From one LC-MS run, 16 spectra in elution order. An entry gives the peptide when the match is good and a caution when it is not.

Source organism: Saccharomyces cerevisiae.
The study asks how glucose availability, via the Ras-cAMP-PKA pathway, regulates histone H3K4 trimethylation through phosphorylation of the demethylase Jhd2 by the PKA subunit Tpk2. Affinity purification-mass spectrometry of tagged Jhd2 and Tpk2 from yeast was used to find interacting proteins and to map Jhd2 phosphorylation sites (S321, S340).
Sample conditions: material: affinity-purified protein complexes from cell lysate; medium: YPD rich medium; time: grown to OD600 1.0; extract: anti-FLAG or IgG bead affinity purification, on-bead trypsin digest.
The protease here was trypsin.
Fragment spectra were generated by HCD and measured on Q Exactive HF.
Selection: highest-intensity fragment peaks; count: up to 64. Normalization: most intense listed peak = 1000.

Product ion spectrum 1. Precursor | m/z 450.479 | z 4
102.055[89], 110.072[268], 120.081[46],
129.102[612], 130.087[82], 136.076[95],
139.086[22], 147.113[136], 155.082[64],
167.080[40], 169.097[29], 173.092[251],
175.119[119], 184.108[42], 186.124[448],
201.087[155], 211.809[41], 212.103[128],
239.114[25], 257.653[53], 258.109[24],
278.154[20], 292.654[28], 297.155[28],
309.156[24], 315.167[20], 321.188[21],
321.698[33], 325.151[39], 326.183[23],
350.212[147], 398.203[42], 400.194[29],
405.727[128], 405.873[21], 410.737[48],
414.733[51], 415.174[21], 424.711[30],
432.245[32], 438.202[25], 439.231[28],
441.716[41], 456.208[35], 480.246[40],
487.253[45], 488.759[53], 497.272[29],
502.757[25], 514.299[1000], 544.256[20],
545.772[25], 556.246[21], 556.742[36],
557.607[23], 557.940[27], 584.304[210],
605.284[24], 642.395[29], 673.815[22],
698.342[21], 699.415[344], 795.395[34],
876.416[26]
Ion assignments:
imm E	102.055
imm H	110.072
y1-H2O	129.102
y1-NH3	130.087
imm Y	136.076
y1	147.113
y5^2	292.654
y7^2	398.203
b11^3	405.873
y4	487.253
b9^2	502.757
y15^3	557.607
y15^3 13C	557.940
y5	584.304
y11^2	605.284
y12^2	673.815
y6	698.342
y7	795.395
Shortlist:
#1 KPNLHGYGHPNPPNEK | 99%
Calculated monoisotopic mass: 1797.8911 Da

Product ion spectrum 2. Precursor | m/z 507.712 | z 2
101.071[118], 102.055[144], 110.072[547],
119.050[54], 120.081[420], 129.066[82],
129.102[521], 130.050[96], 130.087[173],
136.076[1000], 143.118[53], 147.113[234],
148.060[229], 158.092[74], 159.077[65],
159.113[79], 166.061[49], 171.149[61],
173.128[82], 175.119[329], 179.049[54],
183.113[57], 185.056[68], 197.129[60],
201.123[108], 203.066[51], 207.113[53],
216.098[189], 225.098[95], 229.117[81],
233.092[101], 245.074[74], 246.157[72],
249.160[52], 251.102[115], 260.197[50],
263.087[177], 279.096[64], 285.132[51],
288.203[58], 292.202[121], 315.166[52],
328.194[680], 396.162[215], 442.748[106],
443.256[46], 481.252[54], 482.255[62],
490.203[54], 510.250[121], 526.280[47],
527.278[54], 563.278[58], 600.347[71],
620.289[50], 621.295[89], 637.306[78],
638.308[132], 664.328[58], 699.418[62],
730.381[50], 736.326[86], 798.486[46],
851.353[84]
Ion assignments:
imm Y	136.076
y1-NH3	158.092
y1	175.119
y2	246.157
a2	251.102
b2	279.096
y5	621.295
y6	736.326
y7	851.353
Shortlist:
#1 YDDDPYAR | 95%
Calculated monoisotopic mass: 1013.4090 Da; Species: Saccharomyces cerevisiae

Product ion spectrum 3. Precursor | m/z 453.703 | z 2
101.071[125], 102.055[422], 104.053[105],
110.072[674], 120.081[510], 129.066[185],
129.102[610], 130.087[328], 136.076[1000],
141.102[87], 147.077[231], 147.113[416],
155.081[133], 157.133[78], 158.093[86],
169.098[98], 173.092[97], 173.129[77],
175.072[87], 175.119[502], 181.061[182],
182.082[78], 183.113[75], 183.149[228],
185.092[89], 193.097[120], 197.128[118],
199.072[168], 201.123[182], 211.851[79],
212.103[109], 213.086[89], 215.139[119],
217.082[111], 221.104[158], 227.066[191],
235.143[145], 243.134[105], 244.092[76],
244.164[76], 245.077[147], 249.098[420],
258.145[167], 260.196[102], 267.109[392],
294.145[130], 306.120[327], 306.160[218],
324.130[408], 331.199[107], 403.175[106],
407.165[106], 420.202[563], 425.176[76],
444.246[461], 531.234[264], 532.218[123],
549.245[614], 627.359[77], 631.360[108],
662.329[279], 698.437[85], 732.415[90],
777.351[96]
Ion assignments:
a1	102.055
imm M	104.053
y1-NH3	158.093
y1	175.119
a2	217.082
b2-H2O	227.066
b2	245.077
y2	306.160
y3-NH3	403.175
y3	420.202
y4-H2O	531.234
y4-NH3	532.218
y4	549.245
y5	662.329
y6	777.351
Shortlist:
#1 EDLENMR | 99%
Calculated monoisotopic mass: 905.3913 Da; Species: Saccharomyces cerevisiae

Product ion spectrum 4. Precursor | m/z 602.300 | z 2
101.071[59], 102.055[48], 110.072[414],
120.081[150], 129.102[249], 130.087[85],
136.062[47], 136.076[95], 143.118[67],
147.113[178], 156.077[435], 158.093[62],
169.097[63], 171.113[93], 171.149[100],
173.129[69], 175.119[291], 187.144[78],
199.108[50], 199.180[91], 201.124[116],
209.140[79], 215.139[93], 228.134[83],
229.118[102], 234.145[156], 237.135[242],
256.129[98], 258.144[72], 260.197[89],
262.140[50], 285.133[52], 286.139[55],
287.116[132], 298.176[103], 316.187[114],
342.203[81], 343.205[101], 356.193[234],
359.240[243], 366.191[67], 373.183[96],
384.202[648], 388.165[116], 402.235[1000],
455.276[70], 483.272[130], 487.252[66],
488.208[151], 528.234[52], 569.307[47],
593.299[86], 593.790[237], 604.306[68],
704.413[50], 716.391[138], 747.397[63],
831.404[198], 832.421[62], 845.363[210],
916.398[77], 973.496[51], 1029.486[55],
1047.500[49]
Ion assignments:
imm E	102.055
y1-NH3	158.093
y1	175.119
y3	359.240
b3	373.183
b4	488.208
precursor-H2O^2	593.299
precursor-NH3^2	593.790
y6	716.391
b7	845.363
b8	916.398
b9	1029.486
y9	1047.500
Shortlist:
#1 RTDDLEDALR | 99%
Calculated monoisotopic mass: 1202.5891 Da; Species: Saccharomyces cerevisiae

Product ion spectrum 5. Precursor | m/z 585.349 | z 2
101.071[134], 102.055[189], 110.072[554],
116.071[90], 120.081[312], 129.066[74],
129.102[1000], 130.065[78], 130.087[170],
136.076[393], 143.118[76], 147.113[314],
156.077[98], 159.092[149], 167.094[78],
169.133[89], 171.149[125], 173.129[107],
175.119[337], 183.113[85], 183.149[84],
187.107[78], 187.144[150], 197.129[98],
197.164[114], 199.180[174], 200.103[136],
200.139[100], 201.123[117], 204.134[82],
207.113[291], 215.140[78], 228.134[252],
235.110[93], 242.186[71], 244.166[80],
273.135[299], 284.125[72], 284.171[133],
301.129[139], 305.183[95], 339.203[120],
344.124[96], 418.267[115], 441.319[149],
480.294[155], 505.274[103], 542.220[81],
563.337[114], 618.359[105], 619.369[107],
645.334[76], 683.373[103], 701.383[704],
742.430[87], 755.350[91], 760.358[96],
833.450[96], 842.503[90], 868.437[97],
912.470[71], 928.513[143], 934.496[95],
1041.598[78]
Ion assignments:
imm E	102.055
y1-H2O	129.102
y1-NH3	130.087
y1	147.113
b2	242.186
y3	305.183
b3-NH3	339.203
y4	418.267
y7-H2O	683.373
y7	701.383
y9	928.513
y10	1041.598
Shortlist:
#1 KLNIPGELGTK | 99%
Calculated monoisotopic mass: 1168.6816 Da; Species: Saccharomyces cerevisiae

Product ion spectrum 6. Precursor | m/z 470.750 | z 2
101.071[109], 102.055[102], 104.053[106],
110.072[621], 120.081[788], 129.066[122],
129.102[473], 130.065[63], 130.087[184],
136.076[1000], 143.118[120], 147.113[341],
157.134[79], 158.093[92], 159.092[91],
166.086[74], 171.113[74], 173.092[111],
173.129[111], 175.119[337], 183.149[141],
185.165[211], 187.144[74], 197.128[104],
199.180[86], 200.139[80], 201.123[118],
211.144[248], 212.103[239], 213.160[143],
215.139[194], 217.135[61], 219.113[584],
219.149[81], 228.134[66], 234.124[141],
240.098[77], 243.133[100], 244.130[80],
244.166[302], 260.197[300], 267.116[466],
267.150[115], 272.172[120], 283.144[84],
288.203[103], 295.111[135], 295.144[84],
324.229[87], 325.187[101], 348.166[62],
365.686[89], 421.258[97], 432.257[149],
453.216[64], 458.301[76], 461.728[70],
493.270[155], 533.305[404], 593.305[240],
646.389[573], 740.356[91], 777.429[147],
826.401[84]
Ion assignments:
imm M	104.053
imm Y	136.076
y1-NH3	158.093
y1	175.119
a2	267.116
y2	288.203
b2	295.111
y4	432.257
y5	533.305
y6	646.389
y7	777.429
Shortlist:
#1 YMITGSIR | 99%
Calculated monoisotopic mass: 939.4848 Da; Species: Saccharomyces cerevisiae

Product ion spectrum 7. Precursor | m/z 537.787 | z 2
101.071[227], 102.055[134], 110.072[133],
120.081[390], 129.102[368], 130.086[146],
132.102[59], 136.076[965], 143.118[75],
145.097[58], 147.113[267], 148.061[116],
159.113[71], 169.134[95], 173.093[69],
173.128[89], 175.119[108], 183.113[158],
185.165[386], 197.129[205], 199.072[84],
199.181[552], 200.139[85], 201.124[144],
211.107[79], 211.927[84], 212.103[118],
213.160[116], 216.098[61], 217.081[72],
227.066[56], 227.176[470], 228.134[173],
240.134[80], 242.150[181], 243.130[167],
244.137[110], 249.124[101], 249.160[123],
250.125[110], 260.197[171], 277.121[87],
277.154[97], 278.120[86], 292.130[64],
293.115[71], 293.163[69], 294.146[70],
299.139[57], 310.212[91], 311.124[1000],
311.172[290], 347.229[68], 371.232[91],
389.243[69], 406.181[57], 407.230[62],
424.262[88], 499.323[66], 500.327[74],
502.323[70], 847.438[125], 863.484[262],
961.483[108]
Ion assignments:
imm E	102.055
y1-H2O	129.102
y1-NH3	130.086
y1	147.113
a2	200.139
b2-NH3	211.107
b2	228.134
y2	260.197
y3-H2O	371.232
y3	389.243
y4	502.323
y7	847.438
y8	961.483
Shortlist:
#1 LNDTEIELK | 90%
Calculated monoisotopic mass: 1073.5605 Da; Species: Saccharomyces cerevisiae

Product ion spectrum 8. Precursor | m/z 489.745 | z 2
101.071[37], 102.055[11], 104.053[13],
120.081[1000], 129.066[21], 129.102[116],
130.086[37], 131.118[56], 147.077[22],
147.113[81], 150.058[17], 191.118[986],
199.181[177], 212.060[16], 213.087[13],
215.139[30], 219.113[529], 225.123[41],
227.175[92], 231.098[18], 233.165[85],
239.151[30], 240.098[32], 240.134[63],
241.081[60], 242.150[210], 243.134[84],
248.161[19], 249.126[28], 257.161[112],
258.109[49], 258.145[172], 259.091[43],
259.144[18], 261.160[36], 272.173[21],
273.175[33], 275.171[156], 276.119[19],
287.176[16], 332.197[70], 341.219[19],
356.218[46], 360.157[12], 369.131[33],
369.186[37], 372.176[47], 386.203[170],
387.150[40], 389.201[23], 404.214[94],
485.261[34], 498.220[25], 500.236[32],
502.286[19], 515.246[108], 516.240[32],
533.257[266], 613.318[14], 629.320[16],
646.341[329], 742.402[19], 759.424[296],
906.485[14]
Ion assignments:
a1	102.055
imm M	104.053
y1-H2O	129.102
y1-NH3	130.086
y1	147.113
a2	231.098
b2-H2O	241.081
y2	248.161
b2	259.091
Shortlist:
#1 EEMDLITK | 90%
Calculated monoisotopic mass: 977.4739 Da; Species: Saccharomyces cerevisiae

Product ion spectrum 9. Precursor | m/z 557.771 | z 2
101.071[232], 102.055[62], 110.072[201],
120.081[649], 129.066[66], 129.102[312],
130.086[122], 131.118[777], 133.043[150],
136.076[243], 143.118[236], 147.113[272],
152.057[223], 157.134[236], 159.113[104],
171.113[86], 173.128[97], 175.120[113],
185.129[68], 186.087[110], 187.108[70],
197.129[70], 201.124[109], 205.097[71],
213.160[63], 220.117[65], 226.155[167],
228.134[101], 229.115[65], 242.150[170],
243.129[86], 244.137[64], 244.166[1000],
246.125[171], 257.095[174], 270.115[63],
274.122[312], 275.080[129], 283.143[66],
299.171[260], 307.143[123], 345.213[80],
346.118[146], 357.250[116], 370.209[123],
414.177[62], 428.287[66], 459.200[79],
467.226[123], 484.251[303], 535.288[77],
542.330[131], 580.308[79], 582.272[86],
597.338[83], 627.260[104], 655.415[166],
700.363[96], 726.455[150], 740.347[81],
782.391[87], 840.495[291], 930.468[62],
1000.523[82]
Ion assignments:
imm Q	101.071
imm F	120.081
y1-H2O	129.102
y1-NH3	130.086
imm C(cam)	133.043
y1	147.113
b2	205.097
y2	307.143
y4	582.272
y6	782.391
Shortlist:
#1 FGQSLFQC[+57.0215]K | 90%
Calculated monoisotopic mass: 1113.5277 Da; Species: Saccharomyces cerevisiae

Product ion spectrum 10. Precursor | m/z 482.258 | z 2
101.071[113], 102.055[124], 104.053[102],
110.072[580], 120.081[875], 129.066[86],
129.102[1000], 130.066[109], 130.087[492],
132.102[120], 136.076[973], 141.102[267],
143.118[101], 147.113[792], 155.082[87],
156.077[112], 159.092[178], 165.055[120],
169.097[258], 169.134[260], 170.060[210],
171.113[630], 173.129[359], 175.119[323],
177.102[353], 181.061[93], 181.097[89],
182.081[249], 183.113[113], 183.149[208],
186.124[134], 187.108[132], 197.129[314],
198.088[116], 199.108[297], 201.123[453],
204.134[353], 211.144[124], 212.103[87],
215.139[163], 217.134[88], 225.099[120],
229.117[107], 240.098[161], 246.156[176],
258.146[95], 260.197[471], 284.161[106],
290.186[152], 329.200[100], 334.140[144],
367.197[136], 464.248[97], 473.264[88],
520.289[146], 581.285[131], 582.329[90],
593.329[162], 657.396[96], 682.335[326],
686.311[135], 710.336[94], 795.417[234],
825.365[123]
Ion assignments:
a1	101.071
imm E	102.055
imm F	120.081
y1-H2O	129.102
y1-NH3	130.087
y1	147.113
b2-H2O	240.098
y2	260.197
internal FAD	334.140
precursor-H2O^2	473.264
y5	593.329
b6-H2O	686.311
Shortlist:
#1 QEIFADIK | 80%

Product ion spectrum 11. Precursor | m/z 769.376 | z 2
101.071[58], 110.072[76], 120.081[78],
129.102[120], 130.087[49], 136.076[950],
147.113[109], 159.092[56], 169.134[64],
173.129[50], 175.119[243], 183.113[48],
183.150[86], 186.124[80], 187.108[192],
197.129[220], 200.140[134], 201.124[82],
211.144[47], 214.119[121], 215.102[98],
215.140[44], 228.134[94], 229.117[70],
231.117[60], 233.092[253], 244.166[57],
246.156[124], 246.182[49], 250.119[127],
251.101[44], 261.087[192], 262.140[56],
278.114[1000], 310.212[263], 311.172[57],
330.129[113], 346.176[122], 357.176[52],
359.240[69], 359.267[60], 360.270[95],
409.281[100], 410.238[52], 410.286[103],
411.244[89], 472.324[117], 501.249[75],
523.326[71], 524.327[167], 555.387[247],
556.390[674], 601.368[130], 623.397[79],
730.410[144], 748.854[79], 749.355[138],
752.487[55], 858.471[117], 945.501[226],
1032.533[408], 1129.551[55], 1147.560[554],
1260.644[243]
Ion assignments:
imm Q	101.071
imm Y	136.076
y1	175.119
internal NI-CO	200.140
internal ID-CO	201.124
internal NI	228.134
internal ID	229.117
y2	246.156
a2	250.119
b2-NH3	261.087
b2	278.114
y3	359.240
y4	472.324
y5	601.368
y6	730.410
y7	858.471
y8	945.501
y9	1032.533
y10-H2O	1129.551
y10	1147.560
y11	1260.644
Shortlist:
#1 YNIDSSQEELLAR | 99%
Calculated monoisotopic mass: 1536.7420 Da; Species: Saccharomyces cerevisiae

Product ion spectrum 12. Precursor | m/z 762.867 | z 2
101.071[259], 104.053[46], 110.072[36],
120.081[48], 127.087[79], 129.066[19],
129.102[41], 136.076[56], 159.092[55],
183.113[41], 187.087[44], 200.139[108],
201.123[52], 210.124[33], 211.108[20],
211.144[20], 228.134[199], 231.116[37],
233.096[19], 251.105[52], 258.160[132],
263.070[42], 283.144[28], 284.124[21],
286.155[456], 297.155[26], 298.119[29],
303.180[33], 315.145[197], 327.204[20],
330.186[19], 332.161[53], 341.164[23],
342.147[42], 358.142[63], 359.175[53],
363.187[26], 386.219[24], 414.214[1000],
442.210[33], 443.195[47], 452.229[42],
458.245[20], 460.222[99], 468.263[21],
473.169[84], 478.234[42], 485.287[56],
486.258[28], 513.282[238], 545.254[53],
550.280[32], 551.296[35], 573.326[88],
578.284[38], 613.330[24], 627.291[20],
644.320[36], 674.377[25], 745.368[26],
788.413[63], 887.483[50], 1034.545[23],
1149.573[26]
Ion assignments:
imm M	104.053
imm F	120.081
y1-H2O	129.102
a2	201.123
b2-H2O	211.108
b3-H2O	358.142
y3	363.187
b4-H2O	473.169
y5	573.326
y6	674.377
y7	788.413
y8	887.483
y9	1034.545
y10	1149.573
Shortlist:
#1 EVM[+15.9949]DFVNTPLTDK | 90%
Calculated monoisotopic mass: 1523.7178 Da; Species: Saccharomyces cerevisiae

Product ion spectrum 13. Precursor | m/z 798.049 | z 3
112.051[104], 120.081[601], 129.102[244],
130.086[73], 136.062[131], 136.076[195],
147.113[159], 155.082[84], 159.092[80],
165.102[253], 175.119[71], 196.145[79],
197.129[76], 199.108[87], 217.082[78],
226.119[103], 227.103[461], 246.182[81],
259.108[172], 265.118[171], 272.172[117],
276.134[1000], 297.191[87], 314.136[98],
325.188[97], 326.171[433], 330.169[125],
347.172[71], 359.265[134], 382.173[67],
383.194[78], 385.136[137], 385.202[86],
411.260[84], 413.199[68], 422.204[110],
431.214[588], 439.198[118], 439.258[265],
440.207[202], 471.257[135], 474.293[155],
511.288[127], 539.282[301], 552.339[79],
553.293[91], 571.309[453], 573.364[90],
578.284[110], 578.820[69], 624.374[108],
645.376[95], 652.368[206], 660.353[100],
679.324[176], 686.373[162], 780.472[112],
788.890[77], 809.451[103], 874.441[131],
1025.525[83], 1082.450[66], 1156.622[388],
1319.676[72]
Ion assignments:
y1-H2O	129.102
y1-NH3	130.086
imm Y	136.076
y1	147.113
imm W	159.092
y2	246.182
a2	265.118
y5	645.376
y12^2	679.324
y7	874.441
Shortlist:
#1 EYTEKPSLSPGDDVNDWNVVK | 90%
Calculated monoisotopic mass: 2391.1230 Da; Species: Saccharomyces cerevisiae

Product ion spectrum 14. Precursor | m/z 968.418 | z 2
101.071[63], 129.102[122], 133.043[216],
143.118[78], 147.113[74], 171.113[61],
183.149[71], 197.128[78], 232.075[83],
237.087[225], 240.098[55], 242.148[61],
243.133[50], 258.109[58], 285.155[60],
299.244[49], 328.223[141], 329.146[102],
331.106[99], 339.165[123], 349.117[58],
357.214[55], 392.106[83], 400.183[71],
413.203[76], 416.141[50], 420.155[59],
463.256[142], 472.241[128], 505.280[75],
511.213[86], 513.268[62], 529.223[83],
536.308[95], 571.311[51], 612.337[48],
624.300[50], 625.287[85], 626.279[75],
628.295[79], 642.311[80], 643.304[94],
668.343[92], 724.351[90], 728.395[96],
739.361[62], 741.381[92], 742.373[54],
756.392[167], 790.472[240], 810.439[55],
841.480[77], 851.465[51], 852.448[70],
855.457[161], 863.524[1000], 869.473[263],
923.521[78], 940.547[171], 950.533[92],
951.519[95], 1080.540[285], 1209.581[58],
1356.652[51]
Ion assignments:
y1-H2O	129.102
imm C(cam)	133.043
y1	147.113
y3-NH3	328.223
b3-H2O	331.106
b3	349.117
b4	420.155
y4	505.280
y5	668.343
y9	1080.540
y10	1209.581
y11	1356.652
Shortlist:
#1 STC[+57.0215]AC[+57.0215]FEPSLDYC[+57.0215]VVK | 90%
Calculated monoisotopic mass: 1934.8213 Da; Species: Saccharomyces cerevisiae

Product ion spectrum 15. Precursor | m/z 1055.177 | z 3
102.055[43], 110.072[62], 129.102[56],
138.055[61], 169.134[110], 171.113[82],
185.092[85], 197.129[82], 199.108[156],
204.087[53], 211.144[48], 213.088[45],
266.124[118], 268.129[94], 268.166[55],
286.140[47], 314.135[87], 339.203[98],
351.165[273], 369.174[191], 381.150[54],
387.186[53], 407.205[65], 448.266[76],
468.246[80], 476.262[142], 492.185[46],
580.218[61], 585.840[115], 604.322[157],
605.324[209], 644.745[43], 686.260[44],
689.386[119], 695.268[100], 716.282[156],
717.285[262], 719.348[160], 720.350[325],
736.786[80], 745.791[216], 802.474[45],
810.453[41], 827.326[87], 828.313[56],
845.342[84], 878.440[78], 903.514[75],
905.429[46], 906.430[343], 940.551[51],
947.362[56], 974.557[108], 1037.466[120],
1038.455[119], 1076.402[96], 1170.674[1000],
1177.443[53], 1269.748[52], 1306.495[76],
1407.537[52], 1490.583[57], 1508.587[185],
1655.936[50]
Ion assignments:
imm E	102.055
y1-H2O	129.102
internal PTS-H2O	268.129
internal PVA	268.166
internal PTS	286.140
internal TPTS	387.186
b11-H2O^2	580.218
y11^2	585.840
b12-H2O^2	644.745
y6	689.386
b13-H2O^2	695.268
b14-H2O^2	745.791
y7	802.474
b16-NH3^2	845.342
y8	903.514
b9	947.362
y9	974.557
b10	1076.402
y11	1170.674
b11	1177.443
y12	1269.748
b12	1306.495
b13	1407.537
b14-H2O	1490.583
b14	1508.587
y16	1655.936
Shortlist:
#1 KGSGEDDEEETETTPTSTVPVATIAQETLK | 90%
Calculated monoisotopic mass: 3162.4940 Da; Species: Saccharomyces cerevisiae

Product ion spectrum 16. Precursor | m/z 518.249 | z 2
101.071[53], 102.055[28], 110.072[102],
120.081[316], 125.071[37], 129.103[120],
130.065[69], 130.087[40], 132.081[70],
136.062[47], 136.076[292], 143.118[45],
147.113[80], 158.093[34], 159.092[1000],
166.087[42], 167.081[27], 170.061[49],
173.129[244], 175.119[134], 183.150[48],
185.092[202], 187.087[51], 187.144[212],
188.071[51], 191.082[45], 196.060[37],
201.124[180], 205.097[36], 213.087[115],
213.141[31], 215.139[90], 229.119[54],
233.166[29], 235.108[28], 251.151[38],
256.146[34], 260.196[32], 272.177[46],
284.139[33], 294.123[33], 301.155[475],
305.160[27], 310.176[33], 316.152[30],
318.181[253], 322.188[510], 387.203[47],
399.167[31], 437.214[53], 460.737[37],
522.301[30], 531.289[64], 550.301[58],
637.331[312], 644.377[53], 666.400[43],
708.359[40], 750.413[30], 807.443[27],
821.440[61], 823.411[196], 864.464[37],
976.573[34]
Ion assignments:
imm F	120.081
y1-NH3	158.093
imm W	159.092
internal SI-CO	173.129
y1	175.119
a2	185.092
internal SI	201.124
b2	213.087
internal ID	229.119
internal PW-CO	256.146
internal PW	284.139
y2-NH3	305.160
internal SID	316.152
y2	322.188
internal WSI	387.203
b3	399.167
y3	437.214
y7^2	460.737
y4	550.301
y5	637.331
y6	823.411
Shortlist:
#1 DPWSIDFR | 99%
Calculated monoisotopic mass: 1034.4821 Da; Species: Saccharomyces cerevisiae